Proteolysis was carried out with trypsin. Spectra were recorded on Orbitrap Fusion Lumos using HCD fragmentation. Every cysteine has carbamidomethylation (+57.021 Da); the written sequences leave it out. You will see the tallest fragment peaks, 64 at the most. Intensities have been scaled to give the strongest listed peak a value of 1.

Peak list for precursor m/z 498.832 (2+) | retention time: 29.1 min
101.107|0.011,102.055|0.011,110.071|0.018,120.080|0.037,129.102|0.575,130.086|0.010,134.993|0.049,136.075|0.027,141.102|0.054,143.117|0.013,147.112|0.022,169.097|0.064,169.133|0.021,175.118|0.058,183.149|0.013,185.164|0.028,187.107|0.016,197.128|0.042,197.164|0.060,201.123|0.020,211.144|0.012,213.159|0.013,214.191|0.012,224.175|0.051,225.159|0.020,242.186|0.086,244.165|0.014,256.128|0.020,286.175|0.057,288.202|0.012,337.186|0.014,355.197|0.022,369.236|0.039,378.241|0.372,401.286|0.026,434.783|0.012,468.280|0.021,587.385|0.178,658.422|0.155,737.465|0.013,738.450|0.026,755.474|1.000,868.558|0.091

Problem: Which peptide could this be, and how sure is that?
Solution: KLPASVLLR (prob. 0.99)

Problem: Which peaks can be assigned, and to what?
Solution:
175.118  y1
288.202  y2
401.286  y3
587.385  y5
658.422  y6
755.474  y7
378.241  y7^2+
868.558  y8
434.783  y8^2+
242.186  b2
737.465  y7-H2O
738.450  y7-NH3
369.236  y7-H2O^2+
224.175  b2-H2O
225.159  b2-NH3
197.128  b4-NH3^2+
101.107  a1
214.191  a2
141.102  internal PA-CO
169.097  internal PA
183.149  internal LP-CO
185.164  internal VL-CO
187.107  internal SV
211.144  internal LP
213.159  internal VL
256.128  internal PAS
355.197  internal PASV
468.280  internal PASVL

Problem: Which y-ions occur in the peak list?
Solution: y1, y2, y3, y5, y6, y7 and y8.

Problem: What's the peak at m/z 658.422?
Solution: The identity of the m/z 658.422 peak is y6: the last 6 residues (ASVLLR), charge 1+.

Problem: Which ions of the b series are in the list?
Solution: b2.

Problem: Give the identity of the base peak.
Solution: The peak at m/z 755.474 belongs to y7, i.e. the last 7 residues (PASVLLR), charge 1+.